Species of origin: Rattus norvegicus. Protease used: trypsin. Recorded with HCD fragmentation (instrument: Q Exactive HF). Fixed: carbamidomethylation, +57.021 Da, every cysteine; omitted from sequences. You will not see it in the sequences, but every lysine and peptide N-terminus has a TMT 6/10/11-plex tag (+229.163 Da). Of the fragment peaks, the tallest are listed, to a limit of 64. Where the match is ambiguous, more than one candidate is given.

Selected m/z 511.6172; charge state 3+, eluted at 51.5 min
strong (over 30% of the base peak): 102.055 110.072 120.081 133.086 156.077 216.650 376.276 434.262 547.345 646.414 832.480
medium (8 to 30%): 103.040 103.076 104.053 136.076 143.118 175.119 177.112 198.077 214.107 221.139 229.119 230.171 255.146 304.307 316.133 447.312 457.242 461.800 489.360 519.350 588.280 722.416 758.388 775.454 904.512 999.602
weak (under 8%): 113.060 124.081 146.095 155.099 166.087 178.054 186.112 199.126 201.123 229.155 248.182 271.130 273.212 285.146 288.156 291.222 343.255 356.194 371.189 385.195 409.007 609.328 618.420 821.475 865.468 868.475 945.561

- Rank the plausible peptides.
  - FGIVEGLMTTVH: near certain

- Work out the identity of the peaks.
  547.345 = b_3, 156.077 = y_1, 646.414 = b_4, 832.480 = b_6, 120.081 = imm F, 110.072 = imm H, 434.262 = b_2, 102.055 = imm E, 457.242 = y_4, 104.053 = imm M, 519.350 = a_3, 588.280 = y_5, 230.171 = whole tag, 255.146 = y_2, 775.454 = b_5, 758.388 = y_7, 229.119 = internal VE, 201.123 = internal TV, 356.194 = y_3, 618.420 = a_4, 945.561 = b_7

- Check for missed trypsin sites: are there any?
  No, none.

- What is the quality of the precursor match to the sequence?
  Calc. m/z 511.6163, error +1.7 ppm.